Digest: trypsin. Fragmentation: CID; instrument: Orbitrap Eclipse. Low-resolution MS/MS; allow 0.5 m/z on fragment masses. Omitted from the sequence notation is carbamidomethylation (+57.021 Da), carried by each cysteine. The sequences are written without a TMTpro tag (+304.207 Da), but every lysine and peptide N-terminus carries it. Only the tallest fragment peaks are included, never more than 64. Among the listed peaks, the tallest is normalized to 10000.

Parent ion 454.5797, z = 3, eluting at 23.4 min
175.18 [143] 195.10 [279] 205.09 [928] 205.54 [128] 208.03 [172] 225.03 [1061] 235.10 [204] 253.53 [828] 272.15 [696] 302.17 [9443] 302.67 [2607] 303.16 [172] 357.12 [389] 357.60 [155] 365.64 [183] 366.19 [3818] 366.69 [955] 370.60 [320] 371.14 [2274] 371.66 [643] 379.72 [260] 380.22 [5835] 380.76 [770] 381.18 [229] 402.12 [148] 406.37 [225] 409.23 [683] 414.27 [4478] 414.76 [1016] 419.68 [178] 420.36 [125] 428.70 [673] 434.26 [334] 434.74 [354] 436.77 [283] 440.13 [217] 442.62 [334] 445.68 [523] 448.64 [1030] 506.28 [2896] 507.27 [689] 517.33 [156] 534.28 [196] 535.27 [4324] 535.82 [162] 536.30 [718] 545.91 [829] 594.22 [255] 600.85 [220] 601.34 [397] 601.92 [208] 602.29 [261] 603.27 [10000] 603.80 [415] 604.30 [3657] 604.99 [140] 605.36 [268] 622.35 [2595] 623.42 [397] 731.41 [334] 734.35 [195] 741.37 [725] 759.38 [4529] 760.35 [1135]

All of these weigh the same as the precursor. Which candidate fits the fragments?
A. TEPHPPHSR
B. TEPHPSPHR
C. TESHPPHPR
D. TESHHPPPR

Answer C: TESHPPHPR. How many b and y ions match? 6 for A, 8 for B, 18 for C and 14 for D.

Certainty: confident, 99%
Matched peaks:
272.15 y2
409.23 y3
205.09 y3(2+)
506.28 y4
253.53 y4(2+)
603.27 y5
302.17 y5(2+)
414.27 y7(2+)
406.37 b1
535.27 b2
622.35 b3
759.38 b4
380.22 b4(2+)
428.70 b5(2+)
545.91 b7(2+)
741.37 b4-H2O
371.14 y6(2+) or b4-H2O(2+)
448.64 precursor-H2O(3+)
623.42 b3+i
760.35 b4+i